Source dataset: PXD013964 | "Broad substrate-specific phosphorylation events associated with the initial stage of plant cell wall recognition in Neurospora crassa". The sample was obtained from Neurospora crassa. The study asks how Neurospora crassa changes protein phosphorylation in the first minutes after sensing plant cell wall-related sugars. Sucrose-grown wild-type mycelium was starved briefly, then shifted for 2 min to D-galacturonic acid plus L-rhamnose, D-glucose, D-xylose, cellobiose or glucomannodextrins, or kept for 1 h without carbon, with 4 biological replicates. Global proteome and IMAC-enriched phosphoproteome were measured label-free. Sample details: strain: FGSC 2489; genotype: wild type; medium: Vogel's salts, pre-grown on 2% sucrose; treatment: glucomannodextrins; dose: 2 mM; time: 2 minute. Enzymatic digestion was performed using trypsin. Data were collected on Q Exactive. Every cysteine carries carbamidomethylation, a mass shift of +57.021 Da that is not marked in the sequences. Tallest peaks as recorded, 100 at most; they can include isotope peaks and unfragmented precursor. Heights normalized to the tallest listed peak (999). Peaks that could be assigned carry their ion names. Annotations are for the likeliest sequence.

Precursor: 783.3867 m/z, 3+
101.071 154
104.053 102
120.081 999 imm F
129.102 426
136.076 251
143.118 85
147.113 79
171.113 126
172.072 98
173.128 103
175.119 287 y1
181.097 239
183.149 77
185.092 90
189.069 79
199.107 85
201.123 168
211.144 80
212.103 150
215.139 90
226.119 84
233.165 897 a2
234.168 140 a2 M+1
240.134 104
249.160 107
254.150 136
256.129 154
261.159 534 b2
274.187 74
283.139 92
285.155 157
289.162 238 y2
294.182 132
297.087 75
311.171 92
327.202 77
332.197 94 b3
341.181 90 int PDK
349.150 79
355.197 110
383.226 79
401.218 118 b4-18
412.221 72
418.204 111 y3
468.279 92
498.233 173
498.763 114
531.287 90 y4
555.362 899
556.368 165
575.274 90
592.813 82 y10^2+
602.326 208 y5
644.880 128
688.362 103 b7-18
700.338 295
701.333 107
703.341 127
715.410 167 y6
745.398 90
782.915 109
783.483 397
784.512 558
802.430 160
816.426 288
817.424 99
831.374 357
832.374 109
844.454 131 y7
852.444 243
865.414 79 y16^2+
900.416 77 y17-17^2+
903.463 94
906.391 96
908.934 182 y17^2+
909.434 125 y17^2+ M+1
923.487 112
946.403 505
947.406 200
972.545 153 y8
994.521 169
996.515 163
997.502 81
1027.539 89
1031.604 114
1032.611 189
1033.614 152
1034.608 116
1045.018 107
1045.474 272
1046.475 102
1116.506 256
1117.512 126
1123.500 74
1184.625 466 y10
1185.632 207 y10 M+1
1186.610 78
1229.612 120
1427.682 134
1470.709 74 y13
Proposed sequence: FLASISSTANGDPDKELAIENR, 90%
Mass error: -11.6 ppm; Backbone bonds with an ion: 14 of 21; Measured neutral mass: 2347.138 Da; Stretches of unproven order: F1-L2, S4-I5, S7-A9, N10-D12, P13-D14